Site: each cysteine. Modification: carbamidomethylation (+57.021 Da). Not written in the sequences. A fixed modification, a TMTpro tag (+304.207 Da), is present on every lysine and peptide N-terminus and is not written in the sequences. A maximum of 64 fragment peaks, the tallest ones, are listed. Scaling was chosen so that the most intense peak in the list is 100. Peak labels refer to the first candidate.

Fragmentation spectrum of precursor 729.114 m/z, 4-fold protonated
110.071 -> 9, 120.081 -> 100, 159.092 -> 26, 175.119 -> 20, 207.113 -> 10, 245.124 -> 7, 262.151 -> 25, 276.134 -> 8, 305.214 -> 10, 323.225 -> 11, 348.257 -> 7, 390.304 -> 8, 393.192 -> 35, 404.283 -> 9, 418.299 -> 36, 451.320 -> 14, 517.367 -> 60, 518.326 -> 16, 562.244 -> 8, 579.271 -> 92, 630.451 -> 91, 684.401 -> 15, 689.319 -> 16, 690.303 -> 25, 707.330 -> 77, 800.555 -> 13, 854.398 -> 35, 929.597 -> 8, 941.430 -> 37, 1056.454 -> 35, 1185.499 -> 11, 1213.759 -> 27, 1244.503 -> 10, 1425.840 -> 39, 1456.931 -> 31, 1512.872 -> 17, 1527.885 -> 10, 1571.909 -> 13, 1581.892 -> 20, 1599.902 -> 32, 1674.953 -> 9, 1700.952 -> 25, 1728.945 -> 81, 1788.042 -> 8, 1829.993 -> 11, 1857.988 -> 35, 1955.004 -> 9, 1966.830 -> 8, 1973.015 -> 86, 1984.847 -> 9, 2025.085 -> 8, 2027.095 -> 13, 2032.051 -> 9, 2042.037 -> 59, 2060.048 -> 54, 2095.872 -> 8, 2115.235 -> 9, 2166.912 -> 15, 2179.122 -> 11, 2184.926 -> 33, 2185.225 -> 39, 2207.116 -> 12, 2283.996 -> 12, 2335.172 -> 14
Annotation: 175.12 -> y1 +R, 262.15 -> y2 +S, 393.19 -> y3 +M, 579.27 -> y4 +W, 707.33 -> y5 +Q, 854.40 -> y6 +F, 941.43 -> y7 +S, 1056.45 -> y8 +D, 1185.50 -> y9 +E, 1984.85 -> y16, 2184.93 -> y18 +AE, 2284.00 -> y19 +V, 418.30 -> b1 +I, 517.37 -> b2 +V, 630.45 -> b3 +L, 800.56 -> b5 +VA, 929.60 -> b6 +E, 1213.76 -> b8 +QR, 1425.84 -> b10 +PD, 1512.87 -> b11 +S, 1599.90 -> b12 +S, 1728.95 -> b13 +E, 1857.99 -> b14 +E, 1973.02 -> b15 +D, 2060.05 -> b16 +S, 2207.12 -> b17 +F, 2335.17 -> b18 +Q, 245.12 -> y2-NH3, 562.24 -> y4-NH3, 689.32 -> y5-H2O, 690.30 -> y5-NH3, 1966.83 -> y16-H2O, 2095.87 -> y17-H2O, 2166.91 -> y18-H2O, 1581.89 -> b12-H2O, 1955.00 -> b15-H2O, 2042.04 -> b16-H2O, 390.30 -> a1, 1571.91 -> a12, 1700.95 -> a13, 1829.99 -> a14, 2032.05 -> a16, 2179.12 -> a17, 276.13 -> internal FQ, 120.08 -> immonium F, 159.09 -> immonium W, 305.21 -> whole tag
Leading candidate: IVLVAEQRPDSSEEDSFQWMSR (99%)
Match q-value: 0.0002; Measured neutral mass: 2912.427 Da; Order not fixed by the main ion series: Q7-R8, P9-D10

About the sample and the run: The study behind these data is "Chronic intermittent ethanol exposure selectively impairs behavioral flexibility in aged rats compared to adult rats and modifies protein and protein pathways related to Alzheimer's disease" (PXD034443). Species sampled: Rattus norvegicus. Conditions of this sample: material: hippocampus; time: aged (70 weeks old at start); tmt mix: ethanol gavage and water gavage rats; fraction: 1. Proteins were proteolysed with trypsin. The mass spectrometer was Q Exactive HF.